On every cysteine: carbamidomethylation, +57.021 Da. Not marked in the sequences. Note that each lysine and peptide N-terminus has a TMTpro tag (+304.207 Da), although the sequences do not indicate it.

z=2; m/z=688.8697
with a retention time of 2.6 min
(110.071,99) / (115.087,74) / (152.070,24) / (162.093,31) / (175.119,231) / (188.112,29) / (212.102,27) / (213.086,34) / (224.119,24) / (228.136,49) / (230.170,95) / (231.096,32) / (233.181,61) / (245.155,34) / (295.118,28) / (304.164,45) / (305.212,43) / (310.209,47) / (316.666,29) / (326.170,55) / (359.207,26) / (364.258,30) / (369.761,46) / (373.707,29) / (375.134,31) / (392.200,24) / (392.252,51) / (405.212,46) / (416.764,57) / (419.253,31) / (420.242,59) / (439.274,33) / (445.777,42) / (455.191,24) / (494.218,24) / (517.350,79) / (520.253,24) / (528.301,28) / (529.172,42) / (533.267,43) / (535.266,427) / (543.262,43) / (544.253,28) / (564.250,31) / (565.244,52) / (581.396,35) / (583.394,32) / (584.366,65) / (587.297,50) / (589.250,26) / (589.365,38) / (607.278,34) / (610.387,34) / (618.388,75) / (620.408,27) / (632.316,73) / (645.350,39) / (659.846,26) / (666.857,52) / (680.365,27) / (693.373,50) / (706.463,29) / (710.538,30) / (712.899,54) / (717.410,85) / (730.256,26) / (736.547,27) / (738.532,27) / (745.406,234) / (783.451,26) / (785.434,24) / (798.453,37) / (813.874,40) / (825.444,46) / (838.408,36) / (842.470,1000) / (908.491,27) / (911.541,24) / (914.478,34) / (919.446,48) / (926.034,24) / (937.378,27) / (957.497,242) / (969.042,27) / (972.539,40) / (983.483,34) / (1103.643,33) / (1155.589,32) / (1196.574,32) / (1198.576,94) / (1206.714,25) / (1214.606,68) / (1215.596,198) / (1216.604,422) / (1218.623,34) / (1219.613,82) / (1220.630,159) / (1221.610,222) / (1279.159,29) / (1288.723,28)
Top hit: DDPIVQTER
Assignment confidence: confident
Next best: -
Modifications: only the fixed ones
Formula: C52[13C]7H98N14[15N]2O21
Mass error: -1.4 ppm
Share of listed intensity explained: 41%
Bonds covered: 8 of 8
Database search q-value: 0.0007
Protein match: Heat shock 70 kDa protein 4L (HSPA4L, O95757)
Position in protein: 76-84
Termini: one end was not made by the enzyme
Interpreted peaks: y1 +R at 175.119, y2 +E at 304.164, y3 +T at 405.212, y4 +Q at 533.267, y5 2+ +V at 316.666, y7 +PI at 842.470, y8 +D at 957.497, b1 +D at 420.242, b2 +D at 535.266, b3 +P at 632.316, b4 +I at 745.406, b6 +VQ at 972.539, y7-NH3 at 825.444, a1 at 392.252, a4 at 717.410, parent-NH3 2+ at 680.365, int PIV at 310.209, int DPI at 326.170, whole tag at 305.212

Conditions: Organism(s): Homo sapiens. Recorded for this sample: run type: fraction series; material: spinal cord tissue; extract: high-pH reversed-phase peptide fraction; fraction: 28. Proteolysis was carried out with trypsin. MS/MS on Orbitrap Astral, fragmentation by HCD.